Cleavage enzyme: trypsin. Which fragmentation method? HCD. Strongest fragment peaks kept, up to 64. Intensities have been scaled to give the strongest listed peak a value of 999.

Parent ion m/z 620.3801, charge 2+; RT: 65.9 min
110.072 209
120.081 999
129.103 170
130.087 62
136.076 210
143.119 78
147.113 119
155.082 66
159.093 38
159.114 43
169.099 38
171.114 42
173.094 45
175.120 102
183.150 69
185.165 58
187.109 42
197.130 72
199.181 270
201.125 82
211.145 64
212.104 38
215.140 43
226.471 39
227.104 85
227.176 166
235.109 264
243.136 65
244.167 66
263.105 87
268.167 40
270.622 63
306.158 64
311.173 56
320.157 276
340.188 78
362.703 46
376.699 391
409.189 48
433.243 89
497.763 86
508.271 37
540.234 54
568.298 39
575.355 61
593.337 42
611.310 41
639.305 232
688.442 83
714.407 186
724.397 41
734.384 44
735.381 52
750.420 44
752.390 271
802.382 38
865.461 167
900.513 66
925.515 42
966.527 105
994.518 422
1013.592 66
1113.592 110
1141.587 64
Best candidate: LIISVPELLDK
Estimated confidence: good
Modified residues: none
Formula: C58H102N12O17
Monoisotopic mass: 1238.7486 Da
Mass error: -2.4 ppm
Matched intensity: 15%
Observed mass: 1238.746 Da
Order not fixed by the main ion series: S4-V5, P6-D10
Fragment matches:
110.072 209 ?
120.081 999 ?
129.103 170 y1-H2O
130.087 62 y1-NH3
136.076 210 ?
143.119 78 ?
147.113 119 y1
155.082 66 ?
159.093 38 ?
159.114 43 ?
169.099 38 ?
171.114 42 ?
173.094 45 ?
175.120 102 ?
183.150 69 ?
185.165 58 ?
187.109 42 ?
197.130 72 ?
199.181 270 a2
201.125 82 ?
211.145 64 ?
212.104 38 ?
215.140 43 ?
226.471 39 ?
227.104 85 ?
227.176 166 b2
235.109 264 ?
243.136 65 ?
244.167 66 ?
263.105 87 ?
268.167 40 ?
270.622 63 ?
306.158 64 ?
311.173 56 ?
320.157 276 ?
340.188 78 ?
362.703 46 ?
376.699 391 ?
409.189 48 ?
433.243 89 ?
497.763 86 ?
508.271 37 ?
540.234 54 ?
568.298 39 ?
575.355 61 ?
593.337 42 ?
611.310 41 ?
639.305 232 ?
688.442 83 ?
714.407 186 y6
724.397 41 ?
734.384 44 ?
735.381 52 ?
750.420 44 ?
752.390 271 ?
802.382 38 ?
865.461 167 ?
900.513 66 y8
925.515 42 ?
966.527 105 ?
994.518 422 ?
1013.592 66 y9
1113.592 110 ?
1141.587 64 ?